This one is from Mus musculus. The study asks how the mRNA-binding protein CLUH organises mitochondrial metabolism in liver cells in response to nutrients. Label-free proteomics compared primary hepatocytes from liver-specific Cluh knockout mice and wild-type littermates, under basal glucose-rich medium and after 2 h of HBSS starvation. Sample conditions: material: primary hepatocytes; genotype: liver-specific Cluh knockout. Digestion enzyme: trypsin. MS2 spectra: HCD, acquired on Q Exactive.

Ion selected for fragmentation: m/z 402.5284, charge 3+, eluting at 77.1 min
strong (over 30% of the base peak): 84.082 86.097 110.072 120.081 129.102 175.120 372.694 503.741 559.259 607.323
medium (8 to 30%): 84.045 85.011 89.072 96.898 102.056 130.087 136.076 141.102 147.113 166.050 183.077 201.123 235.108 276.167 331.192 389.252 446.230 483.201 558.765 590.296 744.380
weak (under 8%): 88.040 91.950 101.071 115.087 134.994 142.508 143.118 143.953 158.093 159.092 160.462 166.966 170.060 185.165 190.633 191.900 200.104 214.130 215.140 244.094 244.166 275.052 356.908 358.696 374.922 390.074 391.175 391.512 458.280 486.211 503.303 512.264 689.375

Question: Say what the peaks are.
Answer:
  175.120 y1 +R
  276.167 y2 +T
  389.252 y3 +L
  607.323 y4 +W(+31.99)
  744.380 y5 +H
  372.694 y5²⁺
  446.230 y6²⁺ +F
  503.741 y7²⁺ +D
  200.104 b2 +AQ
  158.093 y1-NH3
  590.296 y4-NH3
  558.765 y8-H2O²⁺
  559.259 y8-NH3²⁺
  183.077 b2-NH3
  215.140 LT internal
  244.094 QD internal
  84.045 imm Q-NH3
  86.097 imm L/I
  88.040 imm D
  101.071 imm Q
  110.072 imm H
  120.081 imm F
  159.092 imm W

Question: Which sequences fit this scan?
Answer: {"AQDFHW(+31.99)LTR": "90%"}

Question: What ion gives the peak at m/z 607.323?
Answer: m/z 607.323 = y4; the last 4 residues (WLTR), charge 1+.

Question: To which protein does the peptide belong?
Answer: 2-hydroxyacyl-CoA lyase 1 (Hacl1, Q9QXE0), residues 570 to 578.